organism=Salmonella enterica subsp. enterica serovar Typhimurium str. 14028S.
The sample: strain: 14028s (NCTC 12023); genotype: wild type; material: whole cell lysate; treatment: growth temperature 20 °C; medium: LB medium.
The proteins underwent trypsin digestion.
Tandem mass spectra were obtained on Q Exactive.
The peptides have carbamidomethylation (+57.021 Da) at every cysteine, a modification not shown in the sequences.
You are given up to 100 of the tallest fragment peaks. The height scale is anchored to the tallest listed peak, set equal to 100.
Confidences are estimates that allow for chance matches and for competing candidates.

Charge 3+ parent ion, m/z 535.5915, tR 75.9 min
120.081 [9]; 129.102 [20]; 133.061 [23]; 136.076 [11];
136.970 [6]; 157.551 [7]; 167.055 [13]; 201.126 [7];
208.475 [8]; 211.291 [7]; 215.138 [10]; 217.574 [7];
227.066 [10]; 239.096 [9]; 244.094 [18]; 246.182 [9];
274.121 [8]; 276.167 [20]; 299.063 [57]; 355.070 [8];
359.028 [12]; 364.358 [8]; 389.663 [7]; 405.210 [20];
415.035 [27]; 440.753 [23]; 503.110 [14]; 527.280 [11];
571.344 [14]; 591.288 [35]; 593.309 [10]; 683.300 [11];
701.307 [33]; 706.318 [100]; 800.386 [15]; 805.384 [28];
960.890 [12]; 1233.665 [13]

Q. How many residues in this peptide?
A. Its length is 13 residues.

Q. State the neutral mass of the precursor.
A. Result 1603.753 Da; calc: (m/z − 1.00728) × 3.

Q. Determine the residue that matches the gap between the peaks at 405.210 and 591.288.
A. Gap 186.078: tryptophan (W), residue mass 186.079.

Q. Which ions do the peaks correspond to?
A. 227.066 b2-NH3, 244.094 b2, 276.167 y2, 405.210 y3, 591.288 y4, 683.300 b6-H2O, 701.307 b6, 706.318 y5, 800.386 b7, 805.384 y6

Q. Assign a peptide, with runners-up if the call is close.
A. DQAEKEVVDWETR
Reliability: 99%
Lower-ranked matches: -

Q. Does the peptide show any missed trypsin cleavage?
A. 1 skipped, after K5.

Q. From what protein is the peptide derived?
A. UPF0337 protein YjbJ (yjbJ, Q7CPB2, Salmonella typhimurium), residues 53 to 65; the same sequence is also encoded elsewhere (other genes: 1).

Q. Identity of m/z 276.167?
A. For m/z 276.167, the assignment is y2: the last 2 residues (TR), charge 1+.